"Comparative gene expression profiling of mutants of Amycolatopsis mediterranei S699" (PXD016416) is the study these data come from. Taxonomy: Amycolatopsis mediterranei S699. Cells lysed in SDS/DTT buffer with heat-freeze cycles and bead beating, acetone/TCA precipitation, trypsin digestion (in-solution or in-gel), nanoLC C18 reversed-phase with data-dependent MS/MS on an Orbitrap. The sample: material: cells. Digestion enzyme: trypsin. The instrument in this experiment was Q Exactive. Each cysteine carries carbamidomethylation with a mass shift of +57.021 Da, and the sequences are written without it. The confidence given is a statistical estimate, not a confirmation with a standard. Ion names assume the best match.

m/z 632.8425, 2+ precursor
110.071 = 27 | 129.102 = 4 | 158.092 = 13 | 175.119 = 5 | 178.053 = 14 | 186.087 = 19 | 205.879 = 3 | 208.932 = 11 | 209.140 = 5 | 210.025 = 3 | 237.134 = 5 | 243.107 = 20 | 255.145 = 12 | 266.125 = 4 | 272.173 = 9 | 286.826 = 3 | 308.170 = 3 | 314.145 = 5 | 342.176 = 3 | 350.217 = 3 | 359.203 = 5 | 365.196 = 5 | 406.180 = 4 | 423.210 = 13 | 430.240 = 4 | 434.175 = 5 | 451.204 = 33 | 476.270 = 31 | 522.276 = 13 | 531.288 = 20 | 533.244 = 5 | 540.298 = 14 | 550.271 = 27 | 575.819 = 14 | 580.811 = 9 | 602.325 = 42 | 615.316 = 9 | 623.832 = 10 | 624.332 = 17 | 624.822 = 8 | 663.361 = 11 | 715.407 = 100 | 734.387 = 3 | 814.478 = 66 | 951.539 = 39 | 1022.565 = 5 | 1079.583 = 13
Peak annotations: 175.119 is y1+, 272.173 is y2+, 359.203 is y3+, 430.240 is y4+, 531.288 is y5+, 602.325 is y6+, 715.407 is y7+, 814.478 is y8+, 951.539 is y9+, 476.270 is y9++, 1022.565 is y10+, 540.298 is y11++, 575.819 is y12++, 186.087 is b2+, 243.107 is b3+, 314.145 is b4+, 451.204 is b5+, 550.271 is b6+, 663.361 is b7+, 734.387 is b8+, 255.145 is y2-NH3+, 342.176 is y3-NH3+, 434.175 is b5-NH3+, 533.244 is b6-NH3+, 158.092 is a2+, 423.210 is a5+, 522.276 is a6+, 623.832 is precursor-H2O++, 624.332 is precursor-NH3++, 209.140 is HV-CO internal, 237.134 is HV internal, 266.125 is GAH internal, 308.170 is AHV internal, 350.217 is HVI internal, 110.071 is H immonium
Shortlist:
1) NAGAHVIATASPR [99%]
PTMs: none | Theoretical neutral mass: 1263.6684 Da | Mass error: +1.6 ppm | Cleavages seen: 12 of 12 | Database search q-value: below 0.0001 | Order not shown by the fragments: none